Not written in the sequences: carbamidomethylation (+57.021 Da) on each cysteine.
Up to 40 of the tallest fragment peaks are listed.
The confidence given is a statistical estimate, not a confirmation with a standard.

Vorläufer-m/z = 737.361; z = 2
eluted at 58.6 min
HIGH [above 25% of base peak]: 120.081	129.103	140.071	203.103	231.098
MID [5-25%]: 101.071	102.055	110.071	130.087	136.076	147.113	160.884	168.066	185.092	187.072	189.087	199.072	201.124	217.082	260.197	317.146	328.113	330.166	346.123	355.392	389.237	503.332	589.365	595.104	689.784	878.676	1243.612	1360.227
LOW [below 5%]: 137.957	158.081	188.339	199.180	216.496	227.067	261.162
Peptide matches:
  TEDTGSFFSLELK | almost certain
Elemental formula: C66H100N14O24
Calculated monoisotopic mass: 1472.7035 Da
Share of listed intensity explained: 65%
Cleavages seen: 6 of 12
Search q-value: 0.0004
Neutral mass: 1472.707 Da
Order taken from the database: T1-E2, T4-F8, S9-L10
Fragment ions: a2 (203.10), b2 (231.10), immonium F (120.08), y1-H2O (129.10), y1 (147.11), y11 (1243.61), b3 (346.12), y2 (260.20), SLE internal (330.17), immonium E (102.06), y1-NH3 (130.09), DT internal (217.08), SL internal (201.12), b3-H2O (328.11), y3 (389.24), y5 (589.37), DT-CO internal (189.09), DT-H2O internal (199.07)

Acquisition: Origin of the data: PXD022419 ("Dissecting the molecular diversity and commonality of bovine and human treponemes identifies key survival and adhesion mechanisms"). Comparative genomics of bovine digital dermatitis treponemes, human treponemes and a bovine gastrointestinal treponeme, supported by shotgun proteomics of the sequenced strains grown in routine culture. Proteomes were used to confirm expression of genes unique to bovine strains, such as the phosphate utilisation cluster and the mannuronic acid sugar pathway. Sample conditions: organism: Treponema pedis; material: cell pellet. The sample was digested using trypsin. Instrument = Q Exactive.